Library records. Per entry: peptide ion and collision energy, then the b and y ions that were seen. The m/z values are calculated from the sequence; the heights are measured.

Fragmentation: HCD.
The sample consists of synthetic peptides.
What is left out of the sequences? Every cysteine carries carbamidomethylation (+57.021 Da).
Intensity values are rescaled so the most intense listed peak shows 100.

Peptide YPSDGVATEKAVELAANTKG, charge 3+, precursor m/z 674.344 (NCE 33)
(204.1343, 37) "y2"
(261.1234, 33) "b2"
(305.1819, 25) "y3"
(348.1554, 6) "b3"
(419.2249, 19) "y4"
(463.1823, 12) "b4"
(490.2620, 30) "y5"
(520.2038, 5) "b5"
(560.2695, 19) "b11^2"
(561.2991, 35) "y6"
(609.8037, 5) "b12^2"
(619.2722, 14) "b6"
(666.3619, 9) "y13^2"
(674.3832, 100) "y7"
(690.3093, 10) "b7"
(701.8804, 15) "y14^2"
(730.8670, 5) "b14^2"
(779.9254, 12) "y16^2"
(803.4258, 38) "y8"
(837.4388, 17) "y17^2"
(880.9549, 42) "y18^2"
(902.4942, 23) "y9"
(920.3996, 11) "b9"
(929.4813, 17) "y19^2"
(973.5313, 35) "y10"
(1101.6262, 17) "y11"
(1230.6688, 7) "y12"
(1331.7166, 6) "y13"

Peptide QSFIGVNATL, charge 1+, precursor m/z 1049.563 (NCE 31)
(216.0979, 48) "b2"
(233.1496, 12) "y2"
(363.1663, 100) "b3"
(476.2504, 11) "b4"
(533.2719, 25) "b5"
(632.3402, 18) "b6"
(687.4036, 9) "y7"
(746.3832, 12) "b7"
(817.4203, 9) "b8"
(918.4680, 9) "b9"

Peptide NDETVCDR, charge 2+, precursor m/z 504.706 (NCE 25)
(175.1190, 6) "y1"
(230.0771, 60) "b2"
(290.1459, 8) "y2"
(359.1198, 27) "b3"
(450.1765, 63) "y3"
(549.2449, 48) "y4"
(650.2927, 100) "y5"
(779.3352, 69) "y6"
(894.3622, 10) "y7"

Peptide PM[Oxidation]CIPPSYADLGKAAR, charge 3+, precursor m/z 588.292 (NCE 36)
(175.1190, 22) "y1"
(245.0954, 33) "b2"
(246.1561, 4) "y2"
(251.6584, 8) "y5^2"
(308.2005, 11) "y6^2"
(317.1932, 17) "y3"
(365.7140, 6) "y7^2"
(401.2325, 8) "y8^2"
(405.1261, 43) "b3"
(445.2881, 10) "y4"
(482.7642, 6) "y9^2"
(502.3096, 73) "y5"
(518.2101, 74) "b4"
(526.2802, 6) "y10^2"
(574.8066, 30) "y11^2"
(615.2629, 12) "b5"
(615.3937, 62) "y6"
(623.3329, 100) "y12^2"
(730.4206, 54) "y7"
(799.3477, 17) "b7"
(801.4577, 45) "y8"
(962.4110, 3) "b8"
(964.5211, 16) "y9"
(1051.5531, 25) "y10"
(1148.6058, 25) "y11"
(1245.6586, 19) "y12"

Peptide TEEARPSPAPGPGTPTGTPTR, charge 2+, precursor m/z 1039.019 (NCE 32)
(175.1190, 18) "y1"
(231.0975, 8) "b2"
(360.1401, 6) "b3"
(373.2194, 13) "y3"
(431.1772, 6) "b4"
(531.2885, 4) "y5"
(587.2784, 35) "b5"
(729.3890, 12) "y7"
(745.8835, 11) "y16^2"
(771.3632, 6) "b7"
(859.4526, 100) "y18^2"
(923.9739, 43) "y19^2"
(939.4531, 25) "b9"
(984.5109, 9) "y10"
(1093.5272, 7) "b11"
(1138.5851, 34) "y12"
(1306.6750, 16) "y14"
(1348.6492, 9) "b14"
(1490.7598, 39) "y16"
(1603.7711, 4) "b17"
(1704.8187, 7) "b18"
(1902.9192, 6) "b20"

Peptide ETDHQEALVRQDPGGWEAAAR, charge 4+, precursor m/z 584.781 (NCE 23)
(175.1190, 6) "y1"
(194.6188, 4) "y4^2"
(246.1561, 11) "y2"
(259.1401, 4) "y5^2"
(317.1932, 30) "y3"
(352.1797, 14) "y6^2"
(380.6905, 4) "y7^2"
(388.2303, 100) "y4"
(457.7276, 5) "y9^2"
(474.8918, 1) "b12^3"
(517.2729, 79) "y5"
(526.2499, 4) "b14^3"
(545.2570, 2) "b15^3"
(607.2834, 7) "b16^3"
(650.2977, 4) "b17^3"
(654.3206, 1) "b11^2"
(657.3209, 1) "y12^2"
(673.9767, 1) "b18^3"
(706.8551, 2) "y13^2"
(711.8340, 35) "b12^2"
(736.3578, 2) "y20^3"
(760.3737, 7) "y7"
(763.3972, 4) "y14^2"
(788.8712, 21) "b14^2"
(811.3217, 2) "b7"
(817.3951, 98) "y8"
(910.4215, 37) "b16^2"
(924.4058, 1) "b8"
(974.9428, 7) "b17^2"
(1023.4742, 1) "b9"

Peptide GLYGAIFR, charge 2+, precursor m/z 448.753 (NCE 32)
(171.1128, 8) "b2"
(175.1190, 11) "y1"
(322.1874, 9) "y2"
(334.1761, 2) "b3"
(363.7003, 2) "y6^2"
(435.2714, 12) "y3"
(506.3085, 20) "y4"
(563.3300, 100) "y5"
(726.3933, 75) "y6"

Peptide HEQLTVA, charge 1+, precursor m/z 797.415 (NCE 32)
(189.1234, 3) "y2"
(267.1088, 100) "b2"
(290.1711, 3) "y3"
(395.1674, 82) "b3"
(508.2514, 73) "b4"
(531.3137, 7) "y5"
(609.2991, 47) "b5"
(708.3675, 38) "b6"

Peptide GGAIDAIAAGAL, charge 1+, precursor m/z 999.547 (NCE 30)
(132.1019, 2) "y1"
(186.0873, 10) "b3"
(203.1390, 2) "y2"
(260.1605, 3) "y3"
(299.1714, 19) "b4"
(331.1976, 4) "y4"
(402.2347, 8) "y5"
(414.1983, 24) "b5"
(485.2354, 100) "b6"
(515.3188, 5) "y6"
(598.3195, 30) "b7"
(669.3566, 28) "b8"
(740.3937, 11) "b9"
(797.4152, 14) "b10"
(868.4523, 6) "b11"

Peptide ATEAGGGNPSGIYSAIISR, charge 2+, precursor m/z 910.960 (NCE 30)
(173.0921, 13) "b2"
(175.1190, 11) "y1"
(262.1510, 26) "y2"
(302.1347, 22) "b3"
(373.1718, 11) "b4"
(375.2350, 26) "y3"
(430.1932, 7) "b5"
(487.2147, 7) "b6"
(488.3191, 15) "y4"
(544.2361, 9) "b7"
(559.3562, 9) "y5"
(582.3246, 11) "y11^2"
(646.3882, 22) "y6"
(658.2791, 20) "b8"
(809.4516, 41) "y7"
(922.5356, 7) "y8"
(979.5571, 22) "y9"
(1012.4694, 2) "b12"
(1066.5891, 11) "y10"
(1163.6418, 100) "y11"
(1277.6848, 7) "y12"
(1334.7063, 4) "y13"
(1391.7278, 4) "y14"
(1448.7493, 9) "y15"